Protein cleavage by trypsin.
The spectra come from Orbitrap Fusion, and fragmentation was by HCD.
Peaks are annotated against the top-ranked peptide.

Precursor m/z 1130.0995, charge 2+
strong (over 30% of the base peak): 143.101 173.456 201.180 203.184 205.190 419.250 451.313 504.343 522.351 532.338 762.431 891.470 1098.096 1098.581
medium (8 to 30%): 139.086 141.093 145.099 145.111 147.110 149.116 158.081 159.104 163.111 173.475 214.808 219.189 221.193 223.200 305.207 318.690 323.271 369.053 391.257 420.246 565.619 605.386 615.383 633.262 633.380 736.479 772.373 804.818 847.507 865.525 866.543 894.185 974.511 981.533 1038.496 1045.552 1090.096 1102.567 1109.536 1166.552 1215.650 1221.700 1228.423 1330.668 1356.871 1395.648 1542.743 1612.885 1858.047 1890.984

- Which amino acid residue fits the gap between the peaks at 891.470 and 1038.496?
  The residue mass of methionine (M) with oxidation is 147.035, which matches the gap of 147.026.

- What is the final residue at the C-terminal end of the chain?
  Residue: lysine (K).

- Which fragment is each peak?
  y1 451.313, y2 522.351, y4 736.479, y5 865.525, y9 1221.700, b1 419.250, b2 532.338, b3 633.380, b4 762.431, b5 891.470, b6 1038.496, b7 1109.536, b8 1166.552, y5-H2O 847.507, b3-H2O 615.383, b10-CH4SO 1330.668, a1 391.257, a2 504.343, a3 605.386, p-CH4SO(2+) 1098.096, tag ion 305.207

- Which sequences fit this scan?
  {"[iTRAQ8plex]-NLTEEM[Oxidation]AGLDETIAK[iTRAQ8plex]": "99%"}

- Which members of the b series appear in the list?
  b1, b2, b3, b4, b5, b6, b7 and b8.